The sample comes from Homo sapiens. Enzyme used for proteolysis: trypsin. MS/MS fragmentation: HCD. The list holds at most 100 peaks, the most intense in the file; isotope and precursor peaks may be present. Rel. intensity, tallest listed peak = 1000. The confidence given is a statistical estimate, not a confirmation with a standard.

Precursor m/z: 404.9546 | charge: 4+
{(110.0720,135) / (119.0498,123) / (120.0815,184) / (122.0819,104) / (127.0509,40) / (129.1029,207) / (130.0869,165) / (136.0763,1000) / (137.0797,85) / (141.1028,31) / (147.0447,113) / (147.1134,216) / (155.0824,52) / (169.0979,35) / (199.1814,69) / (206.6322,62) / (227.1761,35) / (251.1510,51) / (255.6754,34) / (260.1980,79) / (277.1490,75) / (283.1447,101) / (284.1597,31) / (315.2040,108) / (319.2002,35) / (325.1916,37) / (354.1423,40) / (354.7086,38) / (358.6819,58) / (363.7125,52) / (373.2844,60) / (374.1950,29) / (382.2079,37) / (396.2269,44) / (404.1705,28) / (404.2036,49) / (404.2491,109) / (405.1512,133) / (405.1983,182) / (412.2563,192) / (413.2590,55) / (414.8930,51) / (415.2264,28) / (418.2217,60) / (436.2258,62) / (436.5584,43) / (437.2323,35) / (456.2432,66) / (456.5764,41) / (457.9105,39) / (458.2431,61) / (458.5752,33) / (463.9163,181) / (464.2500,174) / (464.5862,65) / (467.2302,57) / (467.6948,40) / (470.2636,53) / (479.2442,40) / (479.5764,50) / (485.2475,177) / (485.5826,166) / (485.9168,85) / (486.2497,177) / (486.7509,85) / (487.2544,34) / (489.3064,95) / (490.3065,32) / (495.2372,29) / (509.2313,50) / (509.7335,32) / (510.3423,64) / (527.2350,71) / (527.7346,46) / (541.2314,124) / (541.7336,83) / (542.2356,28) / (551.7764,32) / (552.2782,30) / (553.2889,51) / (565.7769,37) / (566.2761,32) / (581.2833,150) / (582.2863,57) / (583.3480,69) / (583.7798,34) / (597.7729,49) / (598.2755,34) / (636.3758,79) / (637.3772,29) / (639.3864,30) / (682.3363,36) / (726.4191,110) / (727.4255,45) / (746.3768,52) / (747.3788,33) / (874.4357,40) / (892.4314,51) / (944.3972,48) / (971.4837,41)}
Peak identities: 147.1134 is y1 +K; 260.1980 is y2 +L; 373.2844 is y3 +L; 510.3423 is y4 +H; 255.6754 is y4++; 639.3864 is y5 +E; 726.4191 is y6 +S; 363.7125 is y6++; 436.2258 is y10+++; 485.2475 is y11+++ +F; 581.2833 is b4; 129.1029 is y1-H2O; 130.0869 is y1-NH3; 354.7086 is y6-H2O++; 283.1447 is a2; 553.2889 is a4; 199.1814 is internal-LL-CO; 227.1761 is internal-LL; 251.1510 is internal-HL; 354.1423 is internal-SEH; 418.2217 is internal-FRN; 467.2302 is internal-SEHL; 110.0720 is imm H; 120.0815 is imm F; 136.0763 is imm Y; 137.0797 is imm Y isotope; 436.5584 is y10+++ isotope; 485.5826 is y11+++ isotope; 485.9168 is y11+++ 2nd isotope; 582.2863 is b4 isotope; 727.4255 is y6 isotope
Candidates:
- YFRNYM(+15.99)SEHLLK 99%
Modified residues: oxidation on M6
Calculated mass: 1615.7817 Da
Precursor mass error: +4.7 ppm
Backbone bonds with an ion: 9 of 11
From protein: Serine/threonine-protein kinase PLK1 (PLK1, P53350)
Protein positions: 481-492
Organism: Homo sapiens
Observed mass: 1615.789 Da
Residues whose order the peaks leave open: R3-N4, Y5-M6